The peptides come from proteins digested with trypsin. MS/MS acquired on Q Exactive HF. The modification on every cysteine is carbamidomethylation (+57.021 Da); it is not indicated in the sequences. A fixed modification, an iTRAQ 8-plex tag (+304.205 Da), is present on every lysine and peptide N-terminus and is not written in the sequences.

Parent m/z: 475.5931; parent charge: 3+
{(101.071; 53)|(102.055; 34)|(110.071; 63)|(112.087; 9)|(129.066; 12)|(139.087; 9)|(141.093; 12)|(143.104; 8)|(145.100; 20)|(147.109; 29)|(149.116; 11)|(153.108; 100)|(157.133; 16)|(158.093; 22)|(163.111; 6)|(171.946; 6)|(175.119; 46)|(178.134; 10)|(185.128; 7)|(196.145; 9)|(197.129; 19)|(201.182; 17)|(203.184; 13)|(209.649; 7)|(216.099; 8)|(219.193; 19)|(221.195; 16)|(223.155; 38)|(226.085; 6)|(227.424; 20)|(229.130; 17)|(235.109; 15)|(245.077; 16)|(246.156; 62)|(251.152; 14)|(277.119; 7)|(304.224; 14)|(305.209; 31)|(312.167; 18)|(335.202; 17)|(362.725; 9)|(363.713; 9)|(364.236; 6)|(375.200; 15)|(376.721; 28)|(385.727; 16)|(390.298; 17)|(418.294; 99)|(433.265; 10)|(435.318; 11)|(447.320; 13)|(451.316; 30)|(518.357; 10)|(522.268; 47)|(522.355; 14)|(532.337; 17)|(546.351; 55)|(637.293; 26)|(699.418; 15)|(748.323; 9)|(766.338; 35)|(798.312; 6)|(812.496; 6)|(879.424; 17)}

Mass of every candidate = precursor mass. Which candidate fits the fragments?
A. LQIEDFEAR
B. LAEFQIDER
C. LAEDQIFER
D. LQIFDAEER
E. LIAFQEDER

A, that is, LQIEDFEAR. Matched b and y ions by option: 9 for A, 2 for B, 2 for C, 5 for D and 2 for E.

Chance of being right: 0.99
Peak labels:
101.07 immonium Q
102.06 immonium E
112.09 immonium R-NH3
158.09 y1-NH3+
175.12 y1+
229.13 y2-NH3+
246.16 y2+
375.20 y3+
390.30 a1+
418.29 b1+
518.36 a2+
522.27 y4+
546.35 b2+
637.29 y5+
748.32 y6-H2O+
766.34 y6+
879.42 y7+